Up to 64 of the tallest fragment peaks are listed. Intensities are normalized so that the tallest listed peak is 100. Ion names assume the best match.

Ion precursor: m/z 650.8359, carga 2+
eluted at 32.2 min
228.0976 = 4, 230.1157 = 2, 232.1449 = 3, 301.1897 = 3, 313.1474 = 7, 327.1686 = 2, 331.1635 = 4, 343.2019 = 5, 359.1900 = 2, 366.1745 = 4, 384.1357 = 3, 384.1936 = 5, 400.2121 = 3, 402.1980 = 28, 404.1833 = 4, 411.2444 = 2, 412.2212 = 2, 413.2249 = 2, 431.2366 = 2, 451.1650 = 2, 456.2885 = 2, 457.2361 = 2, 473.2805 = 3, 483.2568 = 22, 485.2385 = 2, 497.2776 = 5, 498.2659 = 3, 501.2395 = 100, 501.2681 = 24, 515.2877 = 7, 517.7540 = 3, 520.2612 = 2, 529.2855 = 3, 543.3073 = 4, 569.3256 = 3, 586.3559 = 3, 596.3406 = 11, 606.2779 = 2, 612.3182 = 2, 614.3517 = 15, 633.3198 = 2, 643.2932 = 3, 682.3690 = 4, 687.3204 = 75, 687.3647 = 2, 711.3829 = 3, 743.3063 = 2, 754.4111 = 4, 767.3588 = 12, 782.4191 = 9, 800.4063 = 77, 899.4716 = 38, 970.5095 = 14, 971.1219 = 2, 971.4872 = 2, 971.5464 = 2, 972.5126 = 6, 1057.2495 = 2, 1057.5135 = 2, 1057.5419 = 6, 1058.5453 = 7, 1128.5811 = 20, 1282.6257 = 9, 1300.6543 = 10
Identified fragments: 404.18 -> y4, 501.24 -> y5 +P, 687.32 -> y6 +W, 800.41 -> y7 +L, 899.47 -> y8 +V, 970.51 -> y9 +A, 1057.54 -> y10 +S, 1128.58 -> y11 +A, 331.16 -> b4, 402.20 -> b5 +A, 501.27 -> b6 +V, 614.35 -> b7 +L, 520.26 -> y10-H2O^2, 313.15 -> b4-H2O, 384.19 -> b5-H2O, 483.26 -> b6-H2O, 596.34 -> b7-H2O, 782.42 -> b8-H2O, 586.36 -> a7, 230.12 -> internal AAS, 1058.55 -> y10 13C
Interpretation: TAASAVLWPGDGR
Confidence: 99%
Formula: C57H89N17O18 | Error: +0.1 ppm | Share of listed intensity explained: 76% | Cleavages seen: 8 of 12 | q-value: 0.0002 | Taxon: Caulobacter vibrioides | Precursor neutral mass: 1299.657 Da | Cleavage: one end was not made by the enzyme | Residues whose order the peaks leave open: T1-A2, G10-R13

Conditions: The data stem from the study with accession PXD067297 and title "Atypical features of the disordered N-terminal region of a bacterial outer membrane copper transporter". The sample originates from Caulobacter vibrioides NA1000. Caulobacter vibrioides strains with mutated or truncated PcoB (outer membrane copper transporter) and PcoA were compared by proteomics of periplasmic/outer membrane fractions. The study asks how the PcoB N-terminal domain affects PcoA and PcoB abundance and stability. Conditions of this sample: strain: NA1000; medium: PYE. enzyme=trypsin. Measurements were performed with timsTOF Pro as the instrument.